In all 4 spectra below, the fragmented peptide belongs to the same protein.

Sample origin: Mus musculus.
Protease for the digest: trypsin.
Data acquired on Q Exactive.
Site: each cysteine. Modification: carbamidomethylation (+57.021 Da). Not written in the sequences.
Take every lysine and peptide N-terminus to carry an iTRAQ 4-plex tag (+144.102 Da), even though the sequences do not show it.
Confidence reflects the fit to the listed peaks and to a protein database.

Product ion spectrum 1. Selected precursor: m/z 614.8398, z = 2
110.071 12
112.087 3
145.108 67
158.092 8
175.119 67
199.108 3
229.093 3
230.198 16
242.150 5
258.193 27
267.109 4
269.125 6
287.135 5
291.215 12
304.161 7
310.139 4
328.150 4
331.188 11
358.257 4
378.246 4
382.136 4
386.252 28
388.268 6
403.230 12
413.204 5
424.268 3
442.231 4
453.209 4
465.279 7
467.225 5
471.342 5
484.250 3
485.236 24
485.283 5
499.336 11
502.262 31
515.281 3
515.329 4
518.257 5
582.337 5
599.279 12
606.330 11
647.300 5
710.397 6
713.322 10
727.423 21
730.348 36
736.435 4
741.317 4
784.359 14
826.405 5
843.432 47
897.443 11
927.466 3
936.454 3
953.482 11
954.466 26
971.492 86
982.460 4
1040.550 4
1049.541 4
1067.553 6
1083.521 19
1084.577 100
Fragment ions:
  971.492 y8
  145.108 tag ion
  175.119 y1
  843.432 y7
  730.348 y6
  502.262 y4
  386.252 b2
  258.193 b1
  954.466 y8-NH3
  485.236 y4-NH3
  727.423 b5
  230.198 a1
  599.279 y5-NH3
  606.330 precursor-NH3^2
  499.336 b3
  953.482 y8-H2O
  713.322 y6-NH3
  158.092 y1-NH3
  304.161 y2
  710.397 b5-NH3
  242.150 internal-QL
  826.405 y7-NH3
  287.135 y2-NH3
  471.342 a3
  358.257 a2
  310.139 internal-PTE-H2O
  328.150 internal-PTE
  229.093 internal-NN
  484.250 y4-H2O
  199.108 internal-PT
  112.087 immonium R-NH3
Likeliest peptide: IQLNNPTER
Confidence: near certain

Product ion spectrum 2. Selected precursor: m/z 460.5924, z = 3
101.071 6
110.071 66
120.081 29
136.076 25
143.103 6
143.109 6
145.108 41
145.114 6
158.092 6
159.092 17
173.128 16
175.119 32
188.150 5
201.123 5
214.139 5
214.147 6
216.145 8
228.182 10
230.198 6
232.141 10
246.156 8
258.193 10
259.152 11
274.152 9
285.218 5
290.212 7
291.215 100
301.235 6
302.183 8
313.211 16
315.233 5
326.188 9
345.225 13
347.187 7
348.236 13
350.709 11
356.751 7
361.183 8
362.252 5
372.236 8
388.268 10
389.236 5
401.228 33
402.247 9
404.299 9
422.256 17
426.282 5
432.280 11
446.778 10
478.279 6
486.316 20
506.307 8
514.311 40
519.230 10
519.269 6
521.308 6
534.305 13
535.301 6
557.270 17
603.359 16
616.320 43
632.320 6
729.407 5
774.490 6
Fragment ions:
  110.071 immonium H
  616.320 y5
  145.108 tag ion
  514.311 b5
  401.228 b4
  175.119 y1
  486.316 a5
  159.092 immonium W
  422.256 b8-H2O^2
  326.188 b6^2
  216.145 b1
  246.156 y2
  158.092 y1-NH3
  519.269 y4
  188.150 a1
  729.407 y6
Likeliest peptide: AAGGLHLPSWAR
Confidence: near certain

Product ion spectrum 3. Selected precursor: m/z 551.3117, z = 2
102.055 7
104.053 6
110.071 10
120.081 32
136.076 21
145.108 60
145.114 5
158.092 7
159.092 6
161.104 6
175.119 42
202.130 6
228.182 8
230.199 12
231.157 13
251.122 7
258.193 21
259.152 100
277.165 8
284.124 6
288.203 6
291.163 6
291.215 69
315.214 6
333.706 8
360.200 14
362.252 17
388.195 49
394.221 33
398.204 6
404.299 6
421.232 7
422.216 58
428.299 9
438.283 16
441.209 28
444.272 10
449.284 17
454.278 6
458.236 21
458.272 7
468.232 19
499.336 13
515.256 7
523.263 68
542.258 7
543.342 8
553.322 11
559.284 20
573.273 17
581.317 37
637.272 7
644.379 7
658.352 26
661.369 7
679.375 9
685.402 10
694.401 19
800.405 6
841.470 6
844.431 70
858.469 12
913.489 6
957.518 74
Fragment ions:
  844.431 y7
  145.108 tag ion
  175.119 y1
  441.209 y4-NH3
  658.352 y6
  458.236 y4
  258.193 b1
  559.284 y5
  230.199 a1
  444.272 b2
  543.342 b3
  158.092 y1-NH3
  542.258 y5-NH3
  102.055 immonium E
  159.092 immonium W
  284.124 internal-PGE
Likeliest peptide: LWVTPGER
Confidence: near certain

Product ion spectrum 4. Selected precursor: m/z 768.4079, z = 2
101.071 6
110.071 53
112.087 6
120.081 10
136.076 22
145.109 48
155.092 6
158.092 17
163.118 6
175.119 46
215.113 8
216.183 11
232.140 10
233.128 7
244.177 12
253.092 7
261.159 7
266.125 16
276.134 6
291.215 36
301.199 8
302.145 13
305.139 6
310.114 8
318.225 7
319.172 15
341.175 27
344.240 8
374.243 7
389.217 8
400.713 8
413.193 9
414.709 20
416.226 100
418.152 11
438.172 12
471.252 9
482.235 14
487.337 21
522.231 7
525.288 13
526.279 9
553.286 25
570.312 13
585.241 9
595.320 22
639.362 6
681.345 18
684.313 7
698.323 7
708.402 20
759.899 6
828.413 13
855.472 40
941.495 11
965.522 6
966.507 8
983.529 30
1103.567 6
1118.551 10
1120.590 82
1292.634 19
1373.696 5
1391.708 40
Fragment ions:
  416.226 b3
  1120.590 y9
  110.071 immonium H
  145.109 tag ion
  175.119 y1
  855.472 y7
  983.529 y8
  553.286 b4
  595.320 y5
  136.076 immonium Y
  414.709 b6^2
  708.402 y6
  1292.634 y11
  681.345 b5
  158.092 y1-NH3
  266.125 internal-HQ
  319.172 y3
  482.235 y4
  828.413 b6
  525.288 a4
  302.145 y3-NH3
  438.172 internal-GDHQ
  244.177 b1
  941.495 b7
  216.183 a1
  232.140 y2
  120.081 immonium F
  471.252 b7^2
  413.193 internal-HQF
  526.279 internal-HQFL
  310.114 internal-GDH
  389.217 internal-QFL
  301.199 b2
  966.507 y8-NH3
  215.113 y2-NH3
  261.159 internal-FL
  253.092 internal-DH
  374.243 internal-FLL
  276.134 internal-QF
  759.899 precursor-NH3^2
  112.087 immonium R-NH3
  1103.567 y9-NH3
  965.522 y8-H2O
  101.071 immonium Q
Likeliest peptide: VGDHQFLLYSGR
Confidence: near certain

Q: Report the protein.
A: Uncharacterized protein KIAA2013 (Kiaa2013, Q91X21).

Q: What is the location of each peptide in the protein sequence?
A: AAGGLHLPSWAR (43-54), LWVTPGER (107-114), IQLNNPTER (206-214), VGDHQFLLYSGR (239-250).

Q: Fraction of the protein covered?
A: 41 of 634 residues (6%).